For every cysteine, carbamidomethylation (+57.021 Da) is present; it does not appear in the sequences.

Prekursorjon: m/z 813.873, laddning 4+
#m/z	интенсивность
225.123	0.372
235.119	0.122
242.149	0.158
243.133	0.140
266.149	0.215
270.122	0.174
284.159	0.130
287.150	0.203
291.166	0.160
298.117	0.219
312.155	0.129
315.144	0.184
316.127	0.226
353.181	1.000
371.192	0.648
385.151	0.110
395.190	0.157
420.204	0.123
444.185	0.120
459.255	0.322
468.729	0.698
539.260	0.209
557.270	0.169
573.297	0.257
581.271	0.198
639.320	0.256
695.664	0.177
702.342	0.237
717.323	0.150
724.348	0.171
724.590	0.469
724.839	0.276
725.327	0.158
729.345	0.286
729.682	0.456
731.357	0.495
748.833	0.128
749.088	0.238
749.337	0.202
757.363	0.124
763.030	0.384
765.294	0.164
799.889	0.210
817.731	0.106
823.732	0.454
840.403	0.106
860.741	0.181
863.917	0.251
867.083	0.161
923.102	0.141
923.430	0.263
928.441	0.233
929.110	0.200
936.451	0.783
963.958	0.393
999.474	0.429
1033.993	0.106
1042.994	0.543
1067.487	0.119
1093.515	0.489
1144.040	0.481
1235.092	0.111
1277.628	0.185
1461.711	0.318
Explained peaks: 291.17 -> y3 +SGK, 459.26 -> y5 +PA, 573.30 -> y6 +N, 287.15 -> y6++, 702.34 -> y7 +E, 420.20 -> y8++ +H, 936.45 -> y9 +P, 468.73 -> y9++, 1067.49 -> y10 +M, 1277.63 -> y12 +PL, 639.32 -> y12++, 1461.71 -> y14 +PS, 731.36 -> y14++, 799.89 -> y15++ +H, 863.92 -> y17++ +GA, 928.44 -> y18++ +E, 963.96 -> y19++ +A, 999.47 -> y20++ +A, 1042.99 -> y21++ +S, 695.66 -> y21+++, 729.35 -> y22+++ +T, 1144.04 -> y23++ +T, 763.03 -> y23+++, 243.13 -> b2 +EI, 371.19 -> b3 +Q, 557.27 -> b4 +W, 1033.99 -> y21-H2O++, 1235.09 -> y25-H3PO4++, 225.12 -> b2-H2O, 353.18 -> b3-H2O, 539.26 -> b4-H2O, 235.12 -> int. HP, 242.15 -> int. IQ, 298.12 -> int. WE-H2O, 315.14 -> int. QW, 316.13 -> int. WE, 444.19 -> int. QWE, 729.68 -> y22+++ isotope
Best hit: EIQWES(ph)LTTSAAEGAHPSPLMPHENPASGK
Match confidence: 0.95
Alternatives: none close
Modified residues: phosphorylation on S6 | Molecular formula: C137H211N38O50PS | Explained intensity: 69% | Backbone bonds with an ion: 20 of 29 | Protein's organism: Homo sapiens | Precursor neutral mass: 3251.463 Da | Order taken from the database: E1-I2, E5-L7, G14-A15, P17-S18, P19-L20, P26-A27, S28-K30

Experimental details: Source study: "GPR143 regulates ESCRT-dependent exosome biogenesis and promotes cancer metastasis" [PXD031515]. The biological source of the sample is Homo sapiens. MS/MS acquired on Q Exactive.